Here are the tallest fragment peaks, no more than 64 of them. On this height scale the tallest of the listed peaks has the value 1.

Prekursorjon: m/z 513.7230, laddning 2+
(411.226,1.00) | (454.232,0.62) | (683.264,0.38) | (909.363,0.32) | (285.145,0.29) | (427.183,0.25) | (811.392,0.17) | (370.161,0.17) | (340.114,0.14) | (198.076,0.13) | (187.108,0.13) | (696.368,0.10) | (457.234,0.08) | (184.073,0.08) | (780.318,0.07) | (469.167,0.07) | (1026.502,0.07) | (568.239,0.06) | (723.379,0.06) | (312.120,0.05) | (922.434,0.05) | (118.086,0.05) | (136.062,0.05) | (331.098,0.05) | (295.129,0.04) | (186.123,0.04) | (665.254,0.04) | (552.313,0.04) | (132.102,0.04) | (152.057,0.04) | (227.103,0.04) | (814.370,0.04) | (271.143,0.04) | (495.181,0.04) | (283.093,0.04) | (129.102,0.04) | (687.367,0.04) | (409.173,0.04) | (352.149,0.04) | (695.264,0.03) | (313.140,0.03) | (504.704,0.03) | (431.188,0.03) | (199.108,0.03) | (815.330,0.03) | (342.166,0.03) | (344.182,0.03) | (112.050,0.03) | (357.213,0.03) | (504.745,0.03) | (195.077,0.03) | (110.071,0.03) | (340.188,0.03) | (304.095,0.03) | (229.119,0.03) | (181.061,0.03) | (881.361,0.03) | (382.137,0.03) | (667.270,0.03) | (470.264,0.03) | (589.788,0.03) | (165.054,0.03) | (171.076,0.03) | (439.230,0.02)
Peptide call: DVSHEDPEV (0.95)
Modifications: none
Calculated mass: 1025.4302 Da
Bond coverage: 4 of 8
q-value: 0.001
Neutral mass: 1025.431 Da
Assignments: 110.071 imm H; 118.086 y1; 187.108 a2; 229.119 y2-H2O; 344.182 y3; 568.239 b5; 665.254 b6-H2O; 683.264 b6; 780.318 b7; 881.361 a8; 909.363 b8

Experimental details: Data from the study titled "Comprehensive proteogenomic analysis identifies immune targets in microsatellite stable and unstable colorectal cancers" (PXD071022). Taxon: Homo sapiens. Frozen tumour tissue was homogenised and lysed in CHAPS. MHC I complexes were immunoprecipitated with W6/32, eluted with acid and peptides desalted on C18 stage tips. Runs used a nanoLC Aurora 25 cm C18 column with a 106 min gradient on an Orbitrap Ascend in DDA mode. Experimental condition: material: primary tumor tissue (rectum); clinical group: rectum adenocarcinoma; extract: HLA class I peptides (W6/32 immunoprecipitation). The workflow contained no protease digestion step. For these measurements the instrument was Orbitrap Ascend.